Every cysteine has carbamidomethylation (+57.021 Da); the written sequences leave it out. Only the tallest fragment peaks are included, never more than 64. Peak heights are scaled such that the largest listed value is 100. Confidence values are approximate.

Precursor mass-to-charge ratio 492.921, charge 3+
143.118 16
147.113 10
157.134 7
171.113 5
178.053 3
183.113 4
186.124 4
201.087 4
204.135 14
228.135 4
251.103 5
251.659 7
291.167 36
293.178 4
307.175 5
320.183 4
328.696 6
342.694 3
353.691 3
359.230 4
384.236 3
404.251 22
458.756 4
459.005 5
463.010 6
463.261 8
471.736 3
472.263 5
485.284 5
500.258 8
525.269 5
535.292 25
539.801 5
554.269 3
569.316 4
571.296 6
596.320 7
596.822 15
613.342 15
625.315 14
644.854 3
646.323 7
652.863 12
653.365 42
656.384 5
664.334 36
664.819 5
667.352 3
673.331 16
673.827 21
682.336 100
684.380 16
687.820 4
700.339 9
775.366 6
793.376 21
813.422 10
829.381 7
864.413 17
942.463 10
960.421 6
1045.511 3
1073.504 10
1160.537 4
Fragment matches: y1 +K 147.113; y2 +G 204.135; y3 +S 291.167; y4 +L 404.251; y5 +M 535.292; y6 +E 664.334; y7 +E 793.376; y8 +A 864.413; y11^2+ +RTQ 625.315; y12^2+ +N 682.336; b2 +IN 228.135; b3 +R 384.236; b4 +T 485.284; b5 +Q 613.342; b5^2+ 307.175; b6 +A 684.380; b6^2+ 342.694; b7 +E 813.422; b8 +E 942.463; b8^2+ 471.736; b9 +M 1073.504; y2-H2O 186.124; y6-H2O 646.323; y7-H2O 775.366; y12-H2O^2+ 673.331; y12-NH3^2+ 673.827; b5-NH3 596.320; b6-NH3 667.352; a6 656.384; a9 1045.511; internal AE 201.087; internal NRTQ 500.258
Likeliest peptide: INRTQAEEMLSGK, probability 99%
Modified residues: none; Chemical formula: C60H105N19O22S; Monoisotopic mass: 1475.7402 Da; Share of listed intensity explained: 68%; Bond coverage: 12 of 12; Order not shown by the fragments: none

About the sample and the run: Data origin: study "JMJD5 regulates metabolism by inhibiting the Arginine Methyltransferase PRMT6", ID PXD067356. Organisms in this study: Homo sapiens and Mus musculus. Conditions of this sample: genotype: JMJD5 wild type. Proteolysis: trypsin. Mass spectrometer Orbitrap Fusion Lumos, fragmentation HCD.